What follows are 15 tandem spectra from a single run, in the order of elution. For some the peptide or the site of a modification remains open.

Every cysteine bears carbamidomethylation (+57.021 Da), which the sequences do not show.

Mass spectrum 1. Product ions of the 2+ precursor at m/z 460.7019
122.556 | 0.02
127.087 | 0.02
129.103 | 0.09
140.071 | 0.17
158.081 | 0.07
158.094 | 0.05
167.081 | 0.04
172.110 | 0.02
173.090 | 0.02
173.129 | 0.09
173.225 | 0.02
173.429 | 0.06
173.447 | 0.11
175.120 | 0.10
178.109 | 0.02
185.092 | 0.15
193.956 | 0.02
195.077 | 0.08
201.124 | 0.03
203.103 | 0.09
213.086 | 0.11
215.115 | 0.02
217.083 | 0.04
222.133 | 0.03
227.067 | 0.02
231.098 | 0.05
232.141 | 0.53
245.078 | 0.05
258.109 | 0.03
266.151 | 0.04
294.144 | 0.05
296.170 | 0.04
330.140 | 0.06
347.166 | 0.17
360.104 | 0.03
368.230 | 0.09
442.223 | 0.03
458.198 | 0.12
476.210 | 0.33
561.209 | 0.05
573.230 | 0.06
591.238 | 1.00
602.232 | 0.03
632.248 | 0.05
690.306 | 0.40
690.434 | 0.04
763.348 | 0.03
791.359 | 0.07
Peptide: DEVTEDGR
Estimated confidence: 0.85
Other contenders: none close
Molecular formula: C35H57N11O18 | From protein: Testis-expressed protein 54 (Tex54, G3UW99) | Order not fixed by the main ion series: D1-E2, V3-T4
Fragment annotation: {"232.141": "y2", "476.210": "y4", "347.166": "y3", "458.198": "y4-H2O", "175.120": "y1", "330.140": "y3-NH3", "245.078": "b2", "158.094": "y1-NH3", "217.083": "a2", "227.067": "b2-H2O", "215.115": "y2-NH3"}

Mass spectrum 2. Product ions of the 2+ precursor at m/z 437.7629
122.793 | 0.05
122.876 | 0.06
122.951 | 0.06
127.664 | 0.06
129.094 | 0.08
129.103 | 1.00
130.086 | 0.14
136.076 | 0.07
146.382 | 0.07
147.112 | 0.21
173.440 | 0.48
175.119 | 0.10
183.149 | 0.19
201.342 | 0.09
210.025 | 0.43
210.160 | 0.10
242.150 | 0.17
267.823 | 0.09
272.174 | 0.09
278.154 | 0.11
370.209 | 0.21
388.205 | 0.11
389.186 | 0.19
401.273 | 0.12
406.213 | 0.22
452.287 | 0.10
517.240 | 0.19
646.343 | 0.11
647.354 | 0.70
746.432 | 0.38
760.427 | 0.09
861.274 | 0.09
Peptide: KVLQQMK
Estimated confidence: 0.95
Other contenders: none close
Molecular formula: C38H71N11O10S | From protein: Afadin- and alpha-actinin-binding protein (Ssx2ip, Q8VC66) | Order not fixed by the main ion series: L3-Q4
Fragment annotation: {"129.103": "y1-H2O", "647.354": "y5", "746.432": "y6", "406.213": "y3", "147.112": "y1", "370.209": "int LQQ", "389.186": "y3-NH3", "517.240": "y4-NH3", "130.086": "y1-NH3", "388.205": "y3-H2O", "278.154": "y2", "210.160": "b2-H2O", "452.287": "b4-NH3"}

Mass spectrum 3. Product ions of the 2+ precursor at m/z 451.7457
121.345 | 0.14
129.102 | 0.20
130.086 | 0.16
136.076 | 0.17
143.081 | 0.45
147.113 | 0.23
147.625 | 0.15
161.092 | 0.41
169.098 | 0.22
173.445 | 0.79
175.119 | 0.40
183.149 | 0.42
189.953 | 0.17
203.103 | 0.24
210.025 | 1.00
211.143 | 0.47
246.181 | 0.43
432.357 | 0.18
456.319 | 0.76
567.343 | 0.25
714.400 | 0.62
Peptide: unassigned

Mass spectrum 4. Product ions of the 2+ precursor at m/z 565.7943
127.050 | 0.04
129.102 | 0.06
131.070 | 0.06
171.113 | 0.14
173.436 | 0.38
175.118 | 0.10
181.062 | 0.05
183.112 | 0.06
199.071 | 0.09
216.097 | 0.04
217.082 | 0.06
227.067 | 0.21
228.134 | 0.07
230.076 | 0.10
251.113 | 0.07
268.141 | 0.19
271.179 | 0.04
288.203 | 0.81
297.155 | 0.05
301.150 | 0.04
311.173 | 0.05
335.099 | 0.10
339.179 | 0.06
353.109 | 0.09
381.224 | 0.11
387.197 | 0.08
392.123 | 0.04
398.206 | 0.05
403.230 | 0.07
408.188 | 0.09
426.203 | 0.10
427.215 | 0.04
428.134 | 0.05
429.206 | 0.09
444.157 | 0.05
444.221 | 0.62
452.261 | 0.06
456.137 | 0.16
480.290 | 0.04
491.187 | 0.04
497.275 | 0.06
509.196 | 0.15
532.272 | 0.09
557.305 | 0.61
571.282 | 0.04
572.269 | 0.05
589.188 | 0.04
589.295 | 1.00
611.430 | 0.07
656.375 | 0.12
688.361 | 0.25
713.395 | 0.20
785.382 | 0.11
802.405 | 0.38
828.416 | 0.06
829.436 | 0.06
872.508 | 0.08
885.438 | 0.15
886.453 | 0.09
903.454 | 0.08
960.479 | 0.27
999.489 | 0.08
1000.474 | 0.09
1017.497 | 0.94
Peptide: no peptide assigned

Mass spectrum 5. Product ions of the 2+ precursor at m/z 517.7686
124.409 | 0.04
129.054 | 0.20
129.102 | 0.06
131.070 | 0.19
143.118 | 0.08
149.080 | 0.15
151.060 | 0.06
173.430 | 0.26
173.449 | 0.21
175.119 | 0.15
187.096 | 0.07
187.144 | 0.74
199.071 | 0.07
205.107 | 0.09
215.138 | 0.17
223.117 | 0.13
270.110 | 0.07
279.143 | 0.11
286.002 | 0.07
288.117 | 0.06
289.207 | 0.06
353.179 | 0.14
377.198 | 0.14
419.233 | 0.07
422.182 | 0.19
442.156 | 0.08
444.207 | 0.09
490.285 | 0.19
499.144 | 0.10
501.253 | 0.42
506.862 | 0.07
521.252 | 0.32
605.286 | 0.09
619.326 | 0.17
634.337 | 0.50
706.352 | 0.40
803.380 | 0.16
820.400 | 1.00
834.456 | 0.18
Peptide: EASLLVSCR
Estimated confidence: 0.95
Other contenders: none close
Molecular formula: C42H75N13O15S | From protein: Zinc finger CCCH domain-containing protein 3 (Zc3h3, Q8CHP0) | Order not fixed by the main ion series: E1-A2, S7-C8
Fragment annotation: {"634.337": "y5", "521.252": "y4", "422.182": "y3", "834.456": "y7", "175.119": "y1", "270.110": "b3-H2O", "288.117": "b3"}

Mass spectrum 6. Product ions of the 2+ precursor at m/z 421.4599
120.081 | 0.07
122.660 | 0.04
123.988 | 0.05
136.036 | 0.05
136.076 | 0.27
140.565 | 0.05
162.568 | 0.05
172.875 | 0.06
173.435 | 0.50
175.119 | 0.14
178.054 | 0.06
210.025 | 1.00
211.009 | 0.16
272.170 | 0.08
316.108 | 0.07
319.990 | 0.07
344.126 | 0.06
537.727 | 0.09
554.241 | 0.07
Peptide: unidentified

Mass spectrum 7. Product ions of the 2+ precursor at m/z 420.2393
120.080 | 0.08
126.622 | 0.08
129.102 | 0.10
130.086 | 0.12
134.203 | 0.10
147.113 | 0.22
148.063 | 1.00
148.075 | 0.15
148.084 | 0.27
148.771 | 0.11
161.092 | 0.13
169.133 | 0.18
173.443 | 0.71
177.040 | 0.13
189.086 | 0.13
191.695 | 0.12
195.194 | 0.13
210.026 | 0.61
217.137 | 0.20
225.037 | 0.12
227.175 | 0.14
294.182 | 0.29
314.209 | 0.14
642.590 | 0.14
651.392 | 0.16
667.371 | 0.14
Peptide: TSILMFK
Estimated confidence: 0.50
Other contenders: none close
Fragment annotation: {"294.182": "y2", "147.113": "y1", "651.392": "y5", "161.092": "a2", "189.086": "b2", "130.086": "y1-NH3", "129.102": "y1-H2O", "120.080": "imm(F)"}

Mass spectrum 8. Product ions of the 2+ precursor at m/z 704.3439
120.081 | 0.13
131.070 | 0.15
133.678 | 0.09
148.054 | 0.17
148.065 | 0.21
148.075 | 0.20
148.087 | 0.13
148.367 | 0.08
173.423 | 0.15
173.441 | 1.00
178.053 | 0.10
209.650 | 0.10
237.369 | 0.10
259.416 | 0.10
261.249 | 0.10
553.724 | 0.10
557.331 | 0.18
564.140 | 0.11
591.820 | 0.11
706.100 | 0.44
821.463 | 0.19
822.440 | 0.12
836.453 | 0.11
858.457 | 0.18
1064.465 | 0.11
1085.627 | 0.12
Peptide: none found

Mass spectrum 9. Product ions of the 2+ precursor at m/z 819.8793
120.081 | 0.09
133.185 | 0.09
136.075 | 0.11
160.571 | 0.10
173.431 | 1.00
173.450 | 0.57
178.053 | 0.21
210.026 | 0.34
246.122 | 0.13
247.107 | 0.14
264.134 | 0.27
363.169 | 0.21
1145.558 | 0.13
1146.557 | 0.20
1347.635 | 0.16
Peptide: QYAMTGDTSFNYIK
Estimated confidence: 0.60
Other contenders: none close
Fragment annotation: {"264.134": "a2", "363.169": "b3", "1347.635": "y12", "1145.558": "y10", "136.075": "imm(Y)", "120.081": "imm(F)"}

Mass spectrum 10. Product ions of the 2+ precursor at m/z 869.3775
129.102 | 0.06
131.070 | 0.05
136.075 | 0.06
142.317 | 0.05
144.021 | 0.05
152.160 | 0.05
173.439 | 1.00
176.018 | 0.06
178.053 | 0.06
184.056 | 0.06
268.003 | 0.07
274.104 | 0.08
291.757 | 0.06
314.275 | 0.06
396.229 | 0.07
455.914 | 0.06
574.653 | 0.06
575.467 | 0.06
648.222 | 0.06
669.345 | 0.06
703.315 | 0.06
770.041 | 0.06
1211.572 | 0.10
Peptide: unassigned

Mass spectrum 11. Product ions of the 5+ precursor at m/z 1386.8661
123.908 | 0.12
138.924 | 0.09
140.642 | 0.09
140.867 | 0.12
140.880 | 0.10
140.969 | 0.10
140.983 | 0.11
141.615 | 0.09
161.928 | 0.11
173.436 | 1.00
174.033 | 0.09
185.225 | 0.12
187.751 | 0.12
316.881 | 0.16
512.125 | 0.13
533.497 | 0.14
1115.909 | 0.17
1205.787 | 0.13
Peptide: unknown

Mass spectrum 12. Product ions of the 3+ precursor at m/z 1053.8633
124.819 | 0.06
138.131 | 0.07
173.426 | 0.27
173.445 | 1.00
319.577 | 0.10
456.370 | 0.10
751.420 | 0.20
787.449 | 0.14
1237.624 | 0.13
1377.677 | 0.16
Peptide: RIQAGPQPEEAAEPVDFSSSYLGQVLNTR
Estimated confidence: 0.60
Other contenders: none close
Fragment annotation: {"751.420": "b7", "1377.677": "b13", "787.449": "y7"}

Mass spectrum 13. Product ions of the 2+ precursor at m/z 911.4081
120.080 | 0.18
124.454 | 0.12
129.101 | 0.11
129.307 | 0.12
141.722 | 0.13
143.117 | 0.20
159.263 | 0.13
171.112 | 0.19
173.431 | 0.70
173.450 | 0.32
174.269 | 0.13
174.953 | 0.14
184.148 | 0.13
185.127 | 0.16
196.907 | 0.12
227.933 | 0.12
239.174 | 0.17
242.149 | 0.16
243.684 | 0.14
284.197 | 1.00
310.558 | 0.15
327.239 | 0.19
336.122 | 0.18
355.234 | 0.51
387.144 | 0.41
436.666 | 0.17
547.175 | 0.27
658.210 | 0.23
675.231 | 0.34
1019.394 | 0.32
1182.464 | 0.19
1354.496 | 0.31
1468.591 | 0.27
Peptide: no reliable match

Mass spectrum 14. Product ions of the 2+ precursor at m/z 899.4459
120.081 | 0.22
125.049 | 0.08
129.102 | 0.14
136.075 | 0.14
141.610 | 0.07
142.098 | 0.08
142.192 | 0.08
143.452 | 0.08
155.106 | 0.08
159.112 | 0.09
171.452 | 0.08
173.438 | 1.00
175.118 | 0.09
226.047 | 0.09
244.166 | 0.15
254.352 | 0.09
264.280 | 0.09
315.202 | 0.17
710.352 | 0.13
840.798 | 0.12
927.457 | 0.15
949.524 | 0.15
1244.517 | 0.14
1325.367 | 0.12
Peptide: no peptide assigned

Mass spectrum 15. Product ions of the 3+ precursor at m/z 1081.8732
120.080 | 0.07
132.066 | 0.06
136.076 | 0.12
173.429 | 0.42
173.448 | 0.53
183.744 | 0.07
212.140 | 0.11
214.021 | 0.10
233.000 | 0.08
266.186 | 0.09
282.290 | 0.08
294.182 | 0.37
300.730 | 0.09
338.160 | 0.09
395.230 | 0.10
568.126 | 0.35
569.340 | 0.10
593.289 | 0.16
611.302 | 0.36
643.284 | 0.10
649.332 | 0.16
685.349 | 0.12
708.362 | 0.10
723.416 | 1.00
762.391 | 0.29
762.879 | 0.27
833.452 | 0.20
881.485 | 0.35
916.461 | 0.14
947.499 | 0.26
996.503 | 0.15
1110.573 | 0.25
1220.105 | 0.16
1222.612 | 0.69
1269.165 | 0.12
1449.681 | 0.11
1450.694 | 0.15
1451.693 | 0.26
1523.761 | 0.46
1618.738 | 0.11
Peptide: unidentified

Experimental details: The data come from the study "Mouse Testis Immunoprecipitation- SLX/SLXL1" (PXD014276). Material from Mus musculus was analysed. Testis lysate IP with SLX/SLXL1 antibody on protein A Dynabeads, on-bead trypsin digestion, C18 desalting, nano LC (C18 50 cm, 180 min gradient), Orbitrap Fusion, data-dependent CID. The sample: material: testis lysate; treatment: SLX/SLXL1 antibody immunoprecipitation. The proteins underwent trypsin digestion. The experiment used HCD for fragmentation.